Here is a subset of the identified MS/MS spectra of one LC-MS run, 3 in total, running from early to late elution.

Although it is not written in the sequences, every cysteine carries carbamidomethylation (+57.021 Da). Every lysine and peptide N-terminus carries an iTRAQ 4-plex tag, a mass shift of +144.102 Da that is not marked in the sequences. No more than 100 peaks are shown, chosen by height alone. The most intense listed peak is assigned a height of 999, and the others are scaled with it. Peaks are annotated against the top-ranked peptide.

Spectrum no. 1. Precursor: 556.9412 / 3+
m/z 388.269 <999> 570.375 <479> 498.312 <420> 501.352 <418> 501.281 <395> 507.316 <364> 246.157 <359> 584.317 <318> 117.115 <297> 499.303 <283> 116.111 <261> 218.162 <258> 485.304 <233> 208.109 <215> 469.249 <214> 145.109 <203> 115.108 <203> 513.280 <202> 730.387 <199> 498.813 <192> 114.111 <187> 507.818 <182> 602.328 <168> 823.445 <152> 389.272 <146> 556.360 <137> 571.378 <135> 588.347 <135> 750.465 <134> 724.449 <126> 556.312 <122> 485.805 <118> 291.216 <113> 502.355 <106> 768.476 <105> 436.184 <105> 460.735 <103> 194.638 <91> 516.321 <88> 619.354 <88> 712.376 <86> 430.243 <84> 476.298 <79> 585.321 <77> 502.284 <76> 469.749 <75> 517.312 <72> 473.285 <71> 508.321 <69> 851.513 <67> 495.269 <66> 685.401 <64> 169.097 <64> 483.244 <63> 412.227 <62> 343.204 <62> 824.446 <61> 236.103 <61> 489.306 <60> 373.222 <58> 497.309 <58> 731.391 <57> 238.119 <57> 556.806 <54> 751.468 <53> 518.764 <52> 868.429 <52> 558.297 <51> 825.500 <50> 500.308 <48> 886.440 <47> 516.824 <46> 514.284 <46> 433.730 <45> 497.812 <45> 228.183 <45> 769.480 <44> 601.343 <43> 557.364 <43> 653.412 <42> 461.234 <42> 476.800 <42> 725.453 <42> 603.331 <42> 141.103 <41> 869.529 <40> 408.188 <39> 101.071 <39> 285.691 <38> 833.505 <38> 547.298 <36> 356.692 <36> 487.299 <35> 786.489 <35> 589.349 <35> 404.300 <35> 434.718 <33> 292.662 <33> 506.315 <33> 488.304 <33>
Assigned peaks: 291.22 y1 | 388.27 y2 | 194.64 y2++ | 517.31 y3 | 588.35 y4 | 685.40 y5 | 343.20 y5++ | 373.22 b2 | 430.24 b3 | 501.28 b4 | 602.33 b5 | 730.39 b6 | 499.30 y3-H2O | 584.32 b5-H2O | 712.38 b6-H2O | 886.44 b8-H3PO4 | 473.29 a4 | 101.07 Q immonium | 145.11 intact tag | 114.11 reporter ion | 115.11 reporter ion | 116.11 reporter ion | 117.12 reporter ion | 389.27 y2 M+1 | 500.31 y3-H2O M+1 | 502.28 b4 M+1 | 585.32 b5-H2O M+1 | 589.35 y4 M+1 | 603.33 b5 M+1 | 731.39 b6 M+1
What it could be: {"IDGATQSS[+79.9663]PAEPK": 0.90, "IDGATQS[+79.9663]SPAEPK": 0.05}
These differ only in where the modification sits.
Monoisotopic mass: 1667.8011 Da
Error: +0.4 ppm
Explained intensity: 40%
Bond coverage: 10 of 12

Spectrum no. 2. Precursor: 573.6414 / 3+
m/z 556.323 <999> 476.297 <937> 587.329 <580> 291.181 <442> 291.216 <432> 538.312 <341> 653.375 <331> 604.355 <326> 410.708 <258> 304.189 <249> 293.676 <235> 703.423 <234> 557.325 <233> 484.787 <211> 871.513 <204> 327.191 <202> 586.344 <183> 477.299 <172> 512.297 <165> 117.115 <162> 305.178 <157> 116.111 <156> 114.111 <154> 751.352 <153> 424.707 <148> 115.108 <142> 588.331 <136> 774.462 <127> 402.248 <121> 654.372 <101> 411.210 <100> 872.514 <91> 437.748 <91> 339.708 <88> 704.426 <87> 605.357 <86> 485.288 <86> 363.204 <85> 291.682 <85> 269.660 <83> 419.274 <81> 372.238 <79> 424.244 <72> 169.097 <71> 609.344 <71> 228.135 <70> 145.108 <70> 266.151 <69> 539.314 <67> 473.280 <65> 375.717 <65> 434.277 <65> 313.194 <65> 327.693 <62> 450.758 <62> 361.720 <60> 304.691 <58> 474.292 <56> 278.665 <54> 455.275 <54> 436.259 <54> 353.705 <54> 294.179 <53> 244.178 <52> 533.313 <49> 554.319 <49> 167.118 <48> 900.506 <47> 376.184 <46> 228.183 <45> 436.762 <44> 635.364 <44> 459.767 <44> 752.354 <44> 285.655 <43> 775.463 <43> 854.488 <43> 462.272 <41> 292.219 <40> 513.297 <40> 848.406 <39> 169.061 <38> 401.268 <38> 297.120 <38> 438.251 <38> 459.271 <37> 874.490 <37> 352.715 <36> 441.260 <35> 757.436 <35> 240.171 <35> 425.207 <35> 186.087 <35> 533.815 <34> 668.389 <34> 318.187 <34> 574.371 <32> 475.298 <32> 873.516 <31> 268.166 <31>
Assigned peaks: 291.22 y1 | 419.27 y2 | 476.30 y3 | 604.36 y4 | 703.42 y5 | 774.46 y6 | 871.51 y7 | 436.26 y7++ | 484.79 y8++ | 533.31 y9++ | 244.18 b1 | 372.24 b2 | 751.35 b5 | 848.41 b6 | 402.25 y2-NH3 | 459.27 y3-NH3 | 586.34 y4-H2O | 587.33 y4-NH3 | 757.44 y6-NH3 | 854.49 y7-NH3 | 455.28 b3-H2O | 556.32 b4-H3PO4 | 653.38 b5-H3PO4 | 169.10 PA internal | 186.09 QG internal | 228.14 VQ internal | 266.15 PPA internal | 268.17 PAV internal | 363.20 PPPA internal | 462.27 PPPAV internal | 114.11 reporter ion | 115.11 reporter ion | 116.11 reporter ion | 117.12 reporter ion | 292.22 y1 M+1 | 436.76 y7++ M+1 | 477.30 y3 M+1 | 485.29 y8++ M+1 | 533.82 y9++ M+1 | 557.33 b4-H3PO4 M+1 | 588.33 y4-NH3 M+1 | 605.36 y4 M+1 | 704.43 y5 M+1 | 752.35 b5 M+1 | 775.46 y6 M+1 | 872.51 y7 M+1 | 873.52 y7 M+2
What it could be: {"VQTT[+79.9663]PPPAVQGQK": 0.90, "VQT[+79.9663]TPPPAVQGQK": 0.10}
These differ only in where the modification sits.
Monoisotopic mass: 1717.9008 Da
Error: +0.9 ppm
Explained intensity: 62%
Bond coverage: 11 of 12

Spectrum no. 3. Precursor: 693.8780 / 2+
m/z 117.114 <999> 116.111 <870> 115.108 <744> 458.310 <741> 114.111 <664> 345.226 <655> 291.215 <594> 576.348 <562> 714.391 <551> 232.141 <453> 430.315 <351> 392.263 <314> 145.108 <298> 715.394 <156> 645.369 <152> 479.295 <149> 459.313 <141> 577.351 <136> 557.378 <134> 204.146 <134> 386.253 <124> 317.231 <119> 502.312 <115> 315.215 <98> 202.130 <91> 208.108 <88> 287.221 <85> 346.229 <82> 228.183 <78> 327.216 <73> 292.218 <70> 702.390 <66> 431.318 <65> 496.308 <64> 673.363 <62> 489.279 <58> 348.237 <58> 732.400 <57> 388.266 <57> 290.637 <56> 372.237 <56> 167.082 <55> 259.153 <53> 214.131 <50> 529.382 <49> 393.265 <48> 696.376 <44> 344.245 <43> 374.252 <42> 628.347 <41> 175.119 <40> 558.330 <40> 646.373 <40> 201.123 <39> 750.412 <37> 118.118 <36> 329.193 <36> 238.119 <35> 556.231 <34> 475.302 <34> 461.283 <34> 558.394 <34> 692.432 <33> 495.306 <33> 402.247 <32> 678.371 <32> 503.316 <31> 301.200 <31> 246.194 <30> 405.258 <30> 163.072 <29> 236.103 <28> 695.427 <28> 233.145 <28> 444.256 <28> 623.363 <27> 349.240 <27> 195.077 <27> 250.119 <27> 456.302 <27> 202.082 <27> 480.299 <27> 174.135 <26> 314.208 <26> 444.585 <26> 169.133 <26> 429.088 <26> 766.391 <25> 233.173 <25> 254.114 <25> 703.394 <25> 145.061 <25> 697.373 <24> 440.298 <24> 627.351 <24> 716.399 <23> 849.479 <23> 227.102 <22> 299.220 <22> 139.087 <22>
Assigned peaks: 291.22 y1 | 392.26 y2 | 479.30 y3 | 576.35 y4 | 232.14 b1 | 345.23 b2 | 458.31 b3 | 557.38 b4 | 374.25 y2-H2O | 461.28 y3-H2O | 645.37 y5-H3PO4 | 732.40 y6-H3PO4 | 327.22 b2-H2O | 440.30 b3-H2O | 204.15 a1 | 317.23 a2 | 430.32 a3 | 529.38 a4 | 145.11 intact tag | 114.11 reporter ion | 115.11 reporter ion | 116.11 reporter ion | 117.11 reporter ion | 118.12 reporter ion M+1 | 233.15 b1 M+1 | 292.22 y1 M+1 | 346.23 b2 M+1 | 393.27 y2 M+1 | 431.32 a3 M+1 | 459.31 b3 M+1 | 480.30 y3 M+1 | 577.35 y4 M+1 | 646.37 y5-H3PO4 M+1
What it could be: {"SLLVSS[+79.9663]PSTK": 0.90, "SLLVS[+79.9663]SPSTK": 0.05}
These differ only in where the modification sits.
Monoisotopic mass: 1385.7411 Da
Error: +0.3 ppm
Explained intensity: 72%
Bond coverage: 8 of 9

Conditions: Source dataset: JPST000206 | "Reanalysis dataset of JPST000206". This one is from Homo sapiens. IMAC phosphopeptide enrichment, iTRAQ labelling (metastatic 116/117, parent 114/115), SCX fractionation, reversed-phase LC-MS/MS on LTQ Orbitrap Velos with HCD or CID fragmentation. Experimental condition: strain: HCT116; material: cells; extract: IMAC phosphopeptide enrichment; itraq mix: metastatic clone (116, 117) and non-metastatic parent clone (114, 115). Cleavage enzyme: trypsin. Note that the instrument was LTQ Orbitrap Velos.